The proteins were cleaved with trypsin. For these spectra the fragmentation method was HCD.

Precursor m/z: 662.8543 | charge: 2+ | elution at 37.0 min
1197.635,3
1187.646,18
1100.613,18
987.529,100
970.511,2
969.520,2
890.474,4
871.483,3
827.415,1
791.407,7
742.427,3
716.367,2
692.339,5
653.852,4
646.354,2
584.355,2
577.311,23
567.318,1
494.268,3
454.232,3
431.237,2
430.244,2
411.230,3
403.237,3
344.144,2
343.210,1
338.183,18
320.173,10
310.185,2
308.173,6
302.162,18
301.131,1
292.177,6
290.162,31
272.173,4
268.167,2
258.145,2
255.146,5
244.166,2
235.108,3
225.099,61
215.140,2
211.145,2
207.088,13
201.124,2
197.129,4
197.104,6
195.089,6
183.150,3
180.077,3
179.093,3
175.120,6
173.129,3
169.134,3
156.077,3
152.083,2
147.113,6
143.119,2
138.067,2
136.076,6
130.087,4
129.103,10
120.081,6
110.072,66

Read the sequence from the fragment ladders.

The precursor has m/z 662.8543 and charge 2+, which gives a neutral mass of 1323.694 Da.

y ions, from the C-terminus, starting at water plus a proton (19.018):
y1 175.120: +156.102 = R
y2 272.173: +97.053 = P
y3 343.210: +71.037 = A
y4 430.244: +87.034 = S
y5 577.311: +147.067 = F
y6 692.339: +115.028 = D
y7 791.407: +99.068 = V
y8 890.474: +99.067 = V
y9 987.529: +97.055 = P
y10 1100.613: +113.084 = L/I
y11 1187.646: +87.033 = S
Gap between the last y ion and the whole peptide (MH+): 137.06 = H

Beginning at a proton (1.007), read the b ions from the N-terminus:
b2 225.099: +224.092 = possibly H + S (order not shown)
b3 338.183: +113.084 = L/I

This spectrum was matched to HSIPVVDFSAPR, which has a computed mass of 1323.694 Da. These steps cannot tell L from I.

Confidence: 99%
What each peak is:
Imm-H 110.072
Imm-F 120.081
internal-PV-CO 169.134
internal-SI-CO 173.129
y1 175.120
internal-IP-CO 183.150
a2 197.104
internal-PV 197.129
internal-SI 201.124
b2-H2O 207.088
internal-IP 211.145
b2 225.099
internal-FS 235.108
y2-NH3 255.146
y2 272.173
a3 310.185
b3-H2O 320.173
b3 338.183
y3 343.210
y4 430.244
y9++ 494.268
y5 577.311
precursor-H2O++ 653.852
y6 692.339
y7 791.407
y8 890.474
y9-H2O 969.520
y9-NH3 970.511
y9 987.529
y10 1100.613
y11 1187.646